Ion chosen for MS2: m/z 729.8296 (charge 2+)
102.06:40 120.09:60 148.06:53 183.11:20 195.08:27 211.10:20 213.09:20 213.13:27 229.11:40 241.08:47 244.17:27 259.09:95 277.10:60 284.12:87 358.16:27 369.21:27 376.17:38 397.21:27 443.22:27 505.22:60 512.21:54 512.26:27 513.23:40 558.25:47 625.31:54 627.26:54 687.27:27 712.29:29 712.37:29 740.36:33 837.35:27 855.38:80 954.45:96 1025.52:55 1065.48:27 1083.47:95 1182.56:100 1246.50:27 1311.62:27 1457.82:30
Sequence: IDPADLDDVEVEE
Confidence: very high, 99%
Also possible: nothing close
Chemical formula: C61H95N13O28
Theoretical neutral mass: 1457.6409 Da
Mass error: +2.5 ppm
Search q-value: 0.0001
Order taken from the database: I1-D2, P3-A4, D5-L6
Interpreted peaks:
m/z 148.06: y1
m/z 277.10: y2
m/z 376.17: y3
m/z 505.22: y4
m/z 229.11: b2
m/z 397.21: b4
m/z 625.31: b6
m/z 855.38: b8
m/z 954.45: b9
m/z 1083.47: b10
m/z 1182.56: b11
m/z 1311.62: b12
m/z 259.09: y2-H2O
m/z 358.16: y3-H2O
m/z 837.35: b8-H2O
m/z 1065.48: b10-H2O
m/z 213.09: internal-DP
m/z 284.12: internal-DPA
m/z 443.22: internal-LDDV
m/z 102.06: Imm-E

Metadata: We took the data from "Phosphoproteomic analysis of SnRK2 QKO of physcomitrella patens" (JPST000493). Conditions of this sample: organism: Physcomitrella patens. The protein sample was treated with trypsin for digestion. Data acquired on TripleTOF 5600.